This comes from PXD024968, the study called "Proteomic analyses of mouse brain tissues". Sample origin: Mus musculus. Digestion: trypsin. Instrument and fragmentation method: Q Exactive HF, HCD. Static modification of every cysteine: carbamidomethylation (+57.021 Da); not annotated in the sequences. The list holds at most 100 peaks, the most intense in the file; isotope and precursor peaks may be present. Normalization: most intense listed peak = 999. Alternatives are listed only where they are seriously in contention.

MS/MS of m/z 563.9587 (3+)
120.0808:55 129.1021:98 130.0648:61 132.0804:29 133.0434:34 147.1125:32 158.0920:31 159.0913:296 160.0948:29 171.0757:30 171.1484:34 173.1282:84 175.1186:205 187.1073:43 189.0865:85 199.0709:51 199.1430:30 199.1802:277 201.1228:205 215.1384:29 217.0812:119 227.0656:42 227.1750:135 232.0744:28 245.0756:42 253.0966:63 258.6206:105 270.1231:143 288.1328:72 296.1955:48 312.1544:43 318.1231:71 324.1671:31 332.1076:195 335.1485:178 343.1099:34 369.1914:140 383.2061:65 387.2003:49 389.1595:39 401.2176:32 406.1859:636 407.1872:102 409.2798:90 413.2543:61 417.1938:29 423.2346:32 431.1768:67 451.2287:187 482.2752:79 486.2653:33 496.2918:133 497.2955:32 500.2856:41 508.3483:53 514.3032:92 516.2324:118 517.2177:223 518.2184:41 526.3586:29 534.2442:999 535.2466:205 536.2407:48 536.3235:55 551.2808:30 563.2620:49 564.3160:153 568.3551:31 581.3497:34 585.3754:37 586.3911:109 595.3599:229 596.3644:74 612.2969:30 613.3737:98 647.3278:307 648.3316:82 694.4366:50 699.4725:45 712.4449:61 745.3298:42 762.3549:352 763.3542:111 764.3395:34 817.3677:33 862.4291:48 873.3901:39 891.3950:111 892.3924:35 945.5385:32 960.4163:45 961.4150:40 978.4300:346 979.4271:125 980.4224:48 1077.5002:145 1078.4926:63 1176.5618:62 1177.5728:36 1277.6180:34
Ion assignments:
| m/z | ion |
|---|---|
| 175.1186 | y1 |
| 335.1485 | y2 |
| 406.1859 | y3 |
| 534.2442 | y4 |
| 647.3278 | y5 |
| 324.1671 | y5^2+ |
| 762.3549 | y6 |
| 891.3950 | y7 |
| 978.4300 | y8 |
| 1077.5002 | y9 |
| 1176.5618 | y10 |
| 1277.6180 | y11 |
| 227.1750 | b2 |
| 413.2543 | b3 |
| 514.3032 | b4 |
| 613.3737 | b5 |
| 712.4449 | b6 |
| 158.0920 | y1-NH3 |
| 318.1231 | y2-NH3 |
| 389.1595 | y3-NH3 |
| 516.2324 | y4-H2O |
| 517.2177 | y4-NH3 |
| 745.3298 | y6-NH3 |
| 873.3901 | y7-H2O |
| 960.4163 | y8-H2O |
| 496.2918 | b4-H2O |
| 595.3599 | b5-H2O |
| 199.1802 | a2 |
| 585.3754 | a5 |
| 171.1484 | int(VV-CO) |
| 173.1282 | int(TV-CO) |
| 187.1073 | int(VS) |
| 189.0865 | int(SE-CO) |
| 199.0709 | int(SE-H2O) |
| 199.1430 | int(VV) |
| 201.1228 | int(TV) |
| 217.0812 | int(SE) |
| 227.0656 | int(ED-H2O) |
| 232.0744 | int(AC) |
| 245.0756 | int(ED) |
| 270.1231 | int(WT-H2O) |
| 288.1328 | int(WT) |
| 332.1076 | int(SED) |
| 369.1914 | int(WTV-H2O) |
| 383.2061 | int(LWT-H2O) |
| 387.2003 | int(WTV) |
| 401.2176 | int(LWT) |
| 431.1768 | int(VSED) |
| 500.2856 | int(LWTV) |
| 133.0434 | immonium C(cam) |
| 159.0913 | immonium W |
| 160.0948 | immonium W isotope |
| 407.1872 | y3 isotope |
| 497.2955 | b4-H2O isotope |
| 518.2184 | y4-NH3 isotope |
| 535.2466 | y4 isotope |
| 596.3644 | b5-H2O isotope |
| 648.3316 | y5 isotope |
| 763.3542 | y6 isotope |
| 892.3924 | y7 isotope |
| 961.4150 | y8-H2O isotope |
| 979.4271 | y8 isotope |
| 980.4224 | y8 2nd isotope |
| 1177.5728 | y10 isotope |
Top hit: LLWTVVSEDIQACR 0.99
Mods: only the fixed ones | Precursor mass error: -0.8 ppm | Bonds covered: 12 of 13 | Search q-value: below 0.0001 | Taxon: Mus musculus | Order not shown by the fragments: none